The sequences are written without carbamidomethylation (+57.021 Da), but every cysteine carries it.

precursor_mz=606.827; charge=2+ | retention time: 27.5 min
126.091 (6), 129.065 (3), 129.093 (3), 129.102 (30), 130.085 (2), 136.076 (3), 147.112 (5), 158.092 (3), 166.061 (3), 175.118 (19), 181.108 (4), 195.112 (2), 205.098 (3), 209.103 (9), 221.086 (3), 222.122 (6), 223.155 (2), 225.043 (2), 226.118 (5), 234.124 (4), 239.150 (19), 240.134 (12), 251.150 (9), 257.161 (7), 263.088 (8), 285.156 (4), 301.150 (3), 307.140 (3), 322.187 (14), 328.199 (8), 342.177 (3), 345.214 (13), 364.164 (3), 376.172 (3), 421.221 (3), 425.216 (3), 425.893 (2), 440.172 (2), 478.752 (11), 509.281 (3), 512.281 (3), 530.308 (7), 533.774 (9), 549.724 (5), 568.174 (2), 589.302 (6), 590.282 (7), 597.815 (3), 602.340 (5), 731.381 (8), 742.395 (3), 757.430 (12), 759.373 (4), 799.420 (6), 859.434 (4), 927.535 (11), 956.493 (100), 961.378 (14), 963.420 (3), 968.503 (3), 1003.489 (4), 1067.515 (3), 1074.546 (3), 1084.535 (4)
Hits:
1. KQPQEAAVWR | 0.99
Explained intensity: 44%
Cleavages seen: 5 of 9
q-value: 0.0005
Protein: Prenylcysteine oxidase 1-like (PCYOX1L, Q8NBM8)
Species: Homo sapiens
Observed mass: 1211.639 Da
What each peak is:
956.493,y8+
239.150,b2-H2O+
175.118,y1+
240.134,b2-NH3+
478.752,y8++
533.774,y9-H2O++
731.381,y6+
257.161,b2+
602.340,y5+
226.118,int(QP)
859.434,y7+
158.092,y1-NH3+
597.815,precursor-H2O++
1067.515,y9-NH3+
421.221,y7-H2O++

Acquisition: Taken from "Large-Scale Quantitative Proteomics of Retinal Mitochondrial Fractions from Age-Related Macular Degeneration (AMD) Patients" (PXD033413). Sample origin: Homo sapiens. Conditions of this sample: material: retinal pigment epithelium, organelle-enriched fraction; clinical group: no AMD (Minnesota Grading System stage 1). Digestion protease: trypsin. Data acquired on Orbitrap Fusion Lumos.